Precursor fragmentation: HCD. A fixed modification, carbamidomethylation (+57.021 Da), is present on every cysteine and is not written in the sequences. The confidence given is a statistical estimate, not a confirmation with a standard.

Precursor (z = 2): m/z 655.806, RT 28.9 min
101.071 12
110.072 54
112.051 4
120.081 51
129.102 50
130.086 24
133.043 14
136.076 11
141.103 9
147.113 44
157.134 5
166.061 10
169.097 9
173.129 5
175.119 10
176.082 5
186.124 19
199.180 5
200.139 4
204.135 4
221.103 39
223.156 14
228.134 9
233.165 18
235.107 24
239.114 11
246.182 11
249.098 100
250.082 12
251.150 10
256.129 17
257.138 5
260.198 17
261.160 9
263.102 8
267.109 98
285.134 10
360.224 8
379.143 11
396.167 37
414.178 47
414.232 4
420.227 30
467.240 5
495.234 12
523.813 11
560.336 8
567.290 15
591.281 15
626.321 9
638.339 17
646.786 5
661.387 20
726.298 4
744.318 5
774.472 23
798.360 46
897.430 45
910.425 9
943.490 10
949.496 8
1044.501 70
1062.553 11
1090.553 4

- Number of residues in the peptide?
  A total of 10 residues.

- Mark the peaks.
  * 147.113 = y1+
* 260.198 = y2+
* 420.227 = y3+
* 567.290 = y4+
* 638.339 = y5+
* 798.360 = y6+
* 897.430 = y7+
* 1044.501 = y8+
* 591.281 = y9++
* 267.109 = b2+
* 414.178 = b3+
* 744.318 = b6+
* 129.102 = y1-H2O+
* 130.086 = y1-NH3+
* 249.098 = b2-H2O+
* 396.167 = b3-H2O+
* 495.234 = b4-H2O+
* 726.298 = b6-H2O+
* 239.114 = a2+
* 257.138 = internal HF-CO
* 285.134 = internal HF
* 379.143 = internal CAF
* 110.072 = imm(H)
* 120.081 = imm(F)
* 133.043 = imm(C(cam))

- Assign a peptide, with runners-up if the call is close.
  EHFVCAFCLK
Confidence: 0.99
Alternatives: none found

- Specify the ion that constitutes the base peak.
  m/z 249.098 is labelled b2-H2O+, which refers to the first 2 residues (EH), charge 1+ after loss of water.

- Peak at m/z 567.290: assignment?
  The peak at m/z 567.290 is assigned to y4+, which represents the last 4 residues (FCLK), charge 1+.

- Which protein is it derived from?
  Paxillin (PXN, P49023), residues 557 to 566.